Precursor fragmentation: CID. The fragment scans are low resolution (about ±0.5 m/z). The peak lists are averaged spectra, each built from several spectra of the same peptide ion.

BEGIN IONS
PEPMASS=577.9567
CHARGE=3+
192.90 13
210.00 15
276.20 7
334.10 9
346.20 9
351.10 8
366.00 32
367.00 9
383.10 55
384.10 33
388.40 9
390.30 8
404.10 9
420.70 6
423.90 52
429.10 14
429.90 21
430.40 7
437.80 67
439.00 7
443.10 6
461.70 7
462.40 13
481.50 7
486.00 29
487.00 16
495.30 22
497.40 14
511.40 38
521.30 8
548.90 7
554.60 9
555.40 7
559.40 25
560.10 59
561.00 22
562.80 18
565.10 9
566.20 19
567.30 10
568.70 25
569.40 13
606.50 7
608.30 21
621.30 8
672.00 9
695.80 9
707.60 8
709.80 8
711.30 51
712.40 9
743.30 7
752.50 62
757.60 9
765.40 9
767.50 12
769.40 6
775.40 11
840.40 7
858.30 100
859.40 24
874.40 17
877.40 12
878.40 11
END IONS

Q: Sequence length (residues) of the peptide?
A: Its length is 16 residues.

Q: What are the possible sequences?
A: VELLHNPAFCSMATAK (confidence 99%)

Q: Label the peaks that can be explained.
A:
ion	m/z
y4	390.30
y8 2+	429.90
b8 2+	437.80
b9 2+	511.40
y5	521.30
b10 2+	562.80
b11 2+	606.50
y6	608.30
b12 2+	672.00
y13 2+	695.80
b13 2+	707.60
y7	711.30
y7 isotope	712.40
y14-H2O 2+	743.30
y14 2+	752.50
y8-H2O	840.40
y8	858.30
y8 isotope	859.40
b8	874.40

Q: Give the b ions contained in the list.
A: b8, b9, b10, b11, b12 and b13.